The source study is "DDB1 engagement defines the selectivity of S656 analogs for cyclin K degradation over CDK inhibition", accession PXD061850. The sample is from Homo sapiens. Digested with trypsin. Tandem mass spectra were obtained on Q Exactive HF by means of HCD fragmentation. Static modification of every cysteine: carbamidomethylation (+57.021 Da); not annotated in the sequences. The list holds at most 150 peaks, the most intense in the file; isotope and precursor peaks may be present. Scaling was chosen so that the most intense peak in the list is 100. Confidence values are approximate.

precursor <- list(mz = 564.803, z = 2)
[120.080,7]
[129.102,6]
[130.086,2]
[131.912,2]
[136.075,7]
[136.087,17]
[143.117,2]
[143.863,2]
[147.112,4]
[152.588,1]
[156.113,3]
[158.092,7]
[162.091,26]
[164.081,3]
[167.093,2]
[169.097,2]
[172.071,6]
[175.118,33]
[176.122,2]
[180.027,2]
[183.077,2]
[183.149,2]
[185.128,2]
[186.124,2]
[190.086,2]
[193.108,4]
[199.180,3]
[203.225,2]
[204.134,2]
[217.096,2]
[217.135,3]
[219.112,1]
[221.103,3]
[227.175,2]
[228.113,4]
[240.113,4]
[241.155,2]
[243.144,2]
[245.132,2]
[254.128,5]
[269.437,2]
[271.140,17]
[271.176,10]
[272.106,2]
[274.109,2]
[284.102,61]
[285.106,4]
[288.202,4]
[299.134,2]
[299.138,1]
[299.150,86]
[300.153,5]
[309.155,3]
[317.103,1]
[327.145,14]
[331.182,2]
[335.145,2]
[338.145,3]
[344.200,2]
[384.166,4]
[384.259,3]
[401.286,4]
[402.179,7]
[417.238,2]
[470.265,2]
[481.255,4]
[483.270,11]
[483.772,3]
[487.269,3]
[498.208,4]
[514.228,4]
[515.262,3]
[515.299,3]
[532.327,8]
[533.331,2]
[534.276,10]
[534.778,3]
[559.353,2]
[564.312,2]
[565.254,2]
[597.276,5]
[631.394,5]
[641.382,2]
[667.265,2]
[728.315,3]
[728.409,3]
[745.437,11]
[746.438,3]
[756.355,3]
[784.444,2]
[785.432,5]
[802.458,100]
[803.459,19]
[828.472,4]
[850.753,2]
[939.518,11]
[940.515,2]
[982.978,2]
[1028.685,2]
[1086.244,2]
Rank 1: [Delta:H(2)C(2)]-YHGNVMLLR
Confidence: 90%
PTMs: an acetaldehyde adduct on the N-terminus | Matched intensity: 64% | Bonds covered: 8 of 8 | Protein: Fatty acid synthase (FASN, P49327) | Stretches of unproven order: none
Explained peaks: 175.12 y1 +R, 288.20 y2 +L, 401.29 y3 +L, 532.33 y4 +M, 631.39 y5 +V, 745.44 y6 +N, 802.46 y7 +G, 939.52 y8 +H, 470.27 y8++, 190.09 b1 +[Delta:H(2)C(2)]-Y, 327.15 b2 +H, 384.17 b3 +G, 498.21 b4 +N, 597.28 b5 +V, 299.14 b5++, 728.32 b6 +M, 158.09 y1-NH3, 271.18 y2-NH3, 384.26 y3-NH3, 515.30 y4-NH3, 728.41 y6-NH3, 785.43 y7-NH3, 162.09 a1, 299.15 a2, 172.07 internal GN, 199.18 internal LL-CO, 217.14 internal ML-CO, 227.18 internal LL, 245.13 internal ML, 271.14 internal GNV, 344.20 internal VML, 402.18 internal GNVM, 136.08 Y immonium, 176.12 y1 isotope, 300.15 a2 isotope, 533.33 y4 isotope, 746.44 y6 isotope, 803.46 y7 isotope, 940.52 y8 isotope